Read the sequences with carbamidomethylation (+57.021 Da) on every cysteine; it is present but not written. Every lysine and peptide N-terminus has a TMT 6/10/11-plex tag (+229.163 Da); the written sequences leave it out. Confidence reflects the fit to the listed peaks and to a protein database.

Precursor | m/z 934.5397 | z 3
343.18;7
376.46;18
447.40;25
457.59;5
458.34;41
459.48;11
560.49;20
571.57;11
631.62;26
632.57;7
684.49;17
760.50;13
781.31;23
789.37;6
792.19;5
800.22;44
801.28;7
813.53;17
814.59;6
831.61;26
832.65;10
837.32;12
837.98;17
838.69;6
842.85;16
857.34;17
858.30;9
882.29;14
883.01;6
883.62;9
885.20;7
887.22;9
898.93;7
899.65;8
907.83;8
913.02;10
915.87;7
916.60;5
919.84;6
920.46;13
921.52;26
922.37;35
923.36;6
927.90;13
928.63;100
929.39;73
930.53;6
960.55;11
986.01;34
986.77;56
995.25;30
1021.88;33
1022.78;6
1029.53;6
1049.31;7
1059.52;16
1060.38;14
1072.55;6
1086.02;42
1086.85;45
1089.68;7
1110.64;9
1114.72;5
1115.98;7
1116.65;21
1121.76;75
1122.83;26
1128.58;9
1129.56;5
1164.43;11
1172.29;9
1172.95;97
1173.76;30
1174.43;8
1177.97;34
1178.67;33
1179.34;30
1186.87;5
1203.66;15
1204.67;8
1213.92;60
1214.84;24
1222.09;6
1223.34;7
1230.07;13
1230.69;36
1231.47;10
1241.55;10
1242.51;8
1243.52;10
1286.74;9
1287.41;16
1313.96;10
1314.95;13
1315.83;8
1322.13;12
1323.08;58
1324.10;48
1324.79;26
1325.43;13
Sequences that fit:
* IDLLEDTVIKNEEAEALAK (99%)
Formula: C116[13C]12H216N25[15N]3O40; Explained intensity: 43%; Source protein: Ras-related protein Rab-23 (RAB23, A0A671WQF3); Residues the ladder does not order: I1-D2, D6-T7
Annotated peaks:
y1: 376.46
y2: 447.40
b2: 458.34
b2 isotope: 459.48
y3: 560.49
b3: 571.57
y4: 631.62
y4 isotope: 632.57
b4: 684.49
y5: 760.50
y10(2+): 781.31
b10(2+): 800.22
b5: 813.53
y6: 831.61
y6 isotope: 832.65
y11(2+): 837.98
b11(2+): 857.34
y12(2+): 887.22
b12(2+): 921.52
y7: 960.55
b13(2+): 986.01
y14(2+): 995.25
b14(2+): 1021.88
b7: 1029.53
y15(2+): 1059.52
b15(2+): 1086.02
y8: 1089.68
b8-H2O: 1110.64
b16(2+): 1121.76
b8: 1128.58
b8 isotope: 1129.56
y17(2+): 1172.95
y9: 1203.66
y9 isotope: 1204.67
b18(2+): 1213.92

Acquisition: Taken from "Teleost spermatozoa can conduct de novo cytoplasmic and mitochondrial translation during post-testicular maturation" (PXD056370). Species: Sparus aurata. The protease here was trypsin. MS2 fragmentation method: CID. Low-resolution MS/MS; allow 0.5 m/z on fragment masses.